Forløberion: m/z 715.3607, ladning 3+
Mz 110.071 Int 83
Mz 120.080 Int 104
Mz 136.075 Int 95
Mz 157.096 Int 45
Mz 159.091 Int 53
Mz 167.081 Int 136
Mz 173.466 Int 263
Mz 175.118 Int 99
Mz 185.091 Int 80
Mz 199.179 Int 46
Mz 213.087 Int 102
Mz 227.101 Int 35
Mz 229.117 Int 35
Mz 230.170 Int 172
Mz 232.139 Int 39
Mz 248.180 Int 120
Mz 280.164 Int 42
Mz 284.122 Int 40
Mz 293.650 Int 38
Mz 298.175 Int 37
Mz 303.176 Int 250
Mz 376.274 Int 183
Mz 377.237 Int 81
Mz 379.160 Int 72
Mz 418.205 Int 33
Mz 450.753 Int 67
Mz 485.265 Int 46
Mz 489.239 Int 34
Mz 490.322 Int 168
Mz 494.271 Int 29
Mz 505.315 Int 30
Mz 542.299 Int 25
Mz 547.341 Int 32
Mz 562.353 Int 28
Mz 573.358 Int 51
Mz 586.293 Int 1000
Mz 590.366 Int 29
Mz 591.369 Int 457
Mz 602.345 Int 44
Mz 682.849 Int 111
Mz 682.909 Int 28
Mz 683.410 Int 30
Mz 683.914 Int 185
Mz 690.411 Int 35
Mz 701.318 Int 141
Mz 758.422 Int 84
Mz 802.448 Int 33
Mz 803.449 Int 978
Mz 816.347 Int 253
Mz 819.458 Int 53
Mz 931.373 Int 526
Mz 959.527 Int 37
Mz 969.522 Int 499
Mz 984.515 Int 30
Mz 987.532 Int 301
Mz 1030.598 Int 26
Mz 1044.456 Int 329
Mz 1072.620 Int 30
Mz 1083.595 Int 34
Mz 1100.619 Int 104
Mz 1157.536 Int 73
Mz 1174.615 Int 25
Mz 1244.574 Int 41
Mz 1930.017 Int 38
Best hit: (+229.16)-FITPDPSLLDDDPADAGR, 0.99
Precursor error: -1.6 ppm; Explained intensity: 76%; Cleavages seen: 16 of 17; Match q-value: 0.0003; Protein match: GPN-loop GTPase 3 (CTHT_0009250, G0S097); Location: 193-210; Neutral mass: 2143.060 Da; Order taken from the database: P4-D5
Peaks accounted for:
mz,ion
175.118,y1
232.139,y2
303.176,y3
418.205,y4
489.239,y5
586.293,y6
293.650,y6++
701.318,y7
816.347,y8
931.373,y9
1044.456,y10
1157.536,y11
1244.574,y12
377.237,b1
490.322,b2
591.369,b3
803.449,b5
987.532,b7
1100.619,b8
573.358,b3-H2O
969.522,b7-H2O
1072.620,a8
157.096,internal PS-CO
167.081,internal PS-H2O
185.091,internal PS
213.087,internal PD
229.117,internal LD
280.164,internal PSL-H2O
284.122,internal DPA
298.175,internal PSL
120.080,immonium F
230.170,cleaved tag

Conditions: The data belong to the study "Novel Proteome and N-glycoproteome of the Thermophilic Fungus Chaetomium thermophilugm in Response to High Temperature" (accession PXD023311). The sample analysed here came from Thermochaetoides thermophila. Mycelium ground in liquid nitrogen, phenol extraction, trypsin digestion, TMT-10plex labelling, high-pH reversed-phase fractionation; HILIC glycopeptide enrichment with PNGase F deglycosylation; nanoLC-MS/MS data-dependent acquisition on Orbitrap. Experimental condition: strain: CGMCC 3.17990; material: mycelium; medium: CCM medium; time: 3 days growth; temperature: 30, 50 and 55 °C mixed in one TMT set; fraction: 4. Protein cleavage by trypsin. Recorded with HCD fragmentation (instrument: Q Exactive Plus).